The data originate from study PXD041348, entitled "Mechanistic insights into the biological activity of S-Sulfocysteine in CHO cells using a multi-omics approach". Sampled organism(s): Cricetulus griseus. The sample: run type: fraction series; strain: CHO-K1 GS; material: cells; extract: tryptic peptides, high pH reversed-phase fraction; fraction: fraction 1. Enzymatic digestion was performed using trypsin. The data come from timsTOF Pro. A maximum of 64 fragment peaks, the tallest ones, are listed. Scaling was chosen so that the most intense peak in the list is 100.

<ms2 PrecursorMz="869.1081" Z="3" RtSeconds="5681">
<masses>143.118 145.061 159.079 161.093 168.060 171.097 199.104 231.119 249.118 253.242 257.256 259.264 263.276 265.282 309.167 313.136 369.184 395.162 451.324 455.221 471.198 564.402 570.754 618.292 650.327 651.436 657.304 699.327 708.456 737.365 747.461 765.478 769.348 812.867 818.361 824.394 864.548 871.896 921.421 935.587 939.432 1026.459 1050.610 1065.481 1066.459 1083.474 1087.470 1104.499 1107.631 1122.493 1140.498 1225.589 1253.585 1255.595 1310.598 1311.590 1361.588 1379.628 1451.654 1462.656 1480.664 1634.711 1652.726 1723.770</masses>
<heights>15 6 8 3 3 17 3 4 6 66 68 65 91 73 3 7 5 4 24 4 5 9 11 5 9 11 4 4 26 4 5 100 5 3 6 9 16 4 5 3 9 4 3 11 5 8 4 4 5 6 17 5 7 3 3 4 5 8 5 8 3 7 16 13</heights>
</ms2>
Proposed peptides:
- [TMTpro]-TEDSSDSGGLGSTGDAVGGSLK[TMTpro], 99%
Elemental formula: C94[13C]14H179N25[15N]4O44
Calculated mass: 2604.3012 Da
Error: +0.5 ppm
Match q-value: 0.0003
Stretches of unproven order: T1-D3, S12-T13
Fragment annotation:
451.324  y1
564.402  y2
650.327  b3
651.436  y3
708.456  y4
737.365  b4
747.461  y5-18
765.478  y5
824.394  b5
864.548  y6
921.421  b6-18
935.587  y7
939.432  b6
1026.459  b7
1050.610  y8
1083.474  b8
1107.631  y9
1122.493  b9-18
1140.498  b9
1225.589  a10
1253.585  b10
1310.598  b11
1311.590  b11 iso1
1379.628  b12-18
1480.664  b13-18
1652.726  b15-18
1723.770  b16-18